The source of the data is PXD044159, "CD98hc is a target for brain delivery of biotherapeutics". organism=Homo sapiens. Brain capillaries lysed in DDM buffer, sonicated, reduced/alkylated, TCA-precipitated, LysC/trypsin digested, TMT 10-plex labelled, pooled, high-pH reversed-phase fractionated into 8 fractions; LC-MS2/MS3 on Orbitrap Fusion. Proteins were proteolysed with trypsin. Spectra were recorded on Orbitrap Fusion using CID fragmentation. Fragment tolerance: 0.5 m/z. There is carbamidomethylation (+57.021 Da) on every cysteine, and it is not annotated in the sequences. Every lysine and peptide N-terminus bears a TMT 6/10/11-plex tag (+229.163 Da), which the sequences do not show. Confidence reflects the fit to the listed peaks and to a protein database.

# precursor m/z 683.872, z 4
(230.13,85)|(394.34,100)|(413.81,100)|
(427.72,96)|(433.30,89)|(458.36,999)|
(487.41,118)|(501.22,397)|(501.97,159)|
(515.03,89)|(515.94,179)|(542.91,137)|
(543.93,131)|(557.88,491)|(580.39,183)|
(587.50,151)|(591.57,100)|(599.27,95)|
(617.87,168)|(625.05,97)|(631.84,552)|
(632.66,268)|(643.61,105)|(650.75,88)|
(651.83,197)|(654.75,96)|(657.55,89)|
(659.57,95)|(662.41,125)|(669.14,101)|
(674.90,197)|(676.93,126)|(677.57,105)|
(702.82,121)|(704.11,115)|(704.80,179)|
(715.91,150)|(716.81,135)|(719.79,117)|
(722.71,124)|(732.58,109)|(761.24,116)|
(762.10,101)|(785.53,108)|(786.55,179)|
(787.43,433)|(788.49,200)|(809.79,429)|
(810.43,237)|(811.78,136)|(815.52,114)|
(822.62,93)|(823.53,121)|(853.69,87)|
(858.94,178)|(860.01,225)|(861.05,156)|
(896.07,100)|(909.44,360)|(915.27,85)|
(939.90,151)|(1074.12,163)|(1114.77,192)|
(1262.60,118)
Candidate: KPGIFIPSCDEDGYYRK, near certain, 99%
Elemental formula: C116[13C]12H197N26[15N]3O34S
Matched intensity: 36%
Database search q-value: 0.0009
Protein match: Testican-2 (SPOCK2, Q92563)
Organism: Homo sapiens
Neutral mass: 2731.459 Da
Order taken from the database: P2-I4, P7-D10, G13-K17
Annotated peaks: 458.36 -> y5²⁺, 515.94 -> y6²⁺, 580.39 -> y7²⁺, 809.79 -> y11²⁺, 939.90 -> y13²⁺, 587.50 -> b1, 501.22 -> b5²⁺, 1114.77 -> b6, 557.88 -> b6²⁺, 787.43 -> b10²⁺, 909.44 -> b12²⁺, 677.57 -> y3-H2O